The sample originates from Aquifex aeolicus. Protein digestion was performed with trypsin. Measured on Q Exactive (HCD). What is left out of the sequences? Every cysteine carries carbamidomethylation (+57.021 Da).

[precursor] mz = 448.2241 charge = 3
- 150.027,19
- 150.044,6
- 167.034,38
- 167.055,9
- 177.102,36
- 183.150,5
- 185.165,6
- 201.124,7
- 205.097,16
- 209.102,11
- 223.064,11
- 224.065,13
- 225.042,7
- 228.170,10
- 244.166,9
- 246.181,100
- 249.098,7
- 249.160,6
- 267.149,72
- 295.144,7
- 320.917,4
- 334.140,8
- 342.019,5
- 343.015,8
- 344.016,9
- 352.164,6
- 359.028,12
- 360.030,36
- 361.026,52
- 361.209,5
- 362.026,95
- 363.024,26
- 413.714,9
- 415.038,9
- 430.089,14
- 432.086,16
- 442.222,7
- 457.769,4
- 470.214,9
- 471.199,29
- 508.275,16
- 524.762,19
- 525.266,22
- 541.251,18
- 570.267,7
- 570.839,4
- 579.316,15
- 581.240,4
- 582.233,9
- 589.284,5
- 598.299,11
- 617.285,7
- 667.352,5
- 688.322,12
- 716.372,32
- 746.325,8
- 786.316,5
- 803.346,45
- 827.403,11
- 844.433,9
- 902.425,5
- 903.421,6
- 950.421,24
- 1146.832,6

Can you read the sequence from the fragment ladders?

Neutral precursor mass: 1341.650 Da, from m/z 448.2241 at charge 3+.

y ladder from the C-terminus, baseline water + proton = 19.018:
y2 246.181: +227.163 = a mass that would fit K + V
y3 361.209: +115.028 = D
y4 508.275: +147.066 = F
y5 579.316: +71.041 = A
y6 716.372: +137.056 = H
y7 844.433: +128.061 = Q
From the final y ion to the full peptide (MH+): 498.22 = a gap (residues unknown)

The b series goes from the N-terminus, and its starting value is a proton (1.007):
b2 295.144: +294.137 = tentatively F + F
b3 352.164: +57.020 = G

b 352.164 plus y 844.433 differs from the neutral mass plus two protons by 147.07 = F

These steps get as far as [gap 294.137]GFQHAFD[gap 227.163], leaving the gaps open.

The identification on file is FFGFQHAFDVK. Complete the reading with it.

- FF: calculated 294.137, observed 294.137
- VK: calculated 227.163, observed 227.163
The peptide's calculated mass is 1341.651 Da.

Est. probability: 99%
Fragment assignments:
228.170 → y2-H2O
246.181 → y2
267.149 → a2
295.144 → b2
334.140 → int AFD
352.164 → b3
361.209 → y3
413.714 → y7-H2O++
442.222 → precursor-H2O+++
470.214 → int GFQH
471.199 → int HAFD
508.275 → y4
524.762 → y9++
525.266 → y9++ isotope
579.316 → y5
589.284 → y10-H2O++
598.299 → y10++
716.372 → y6
827.403 → y7-NH3
844.433 → y7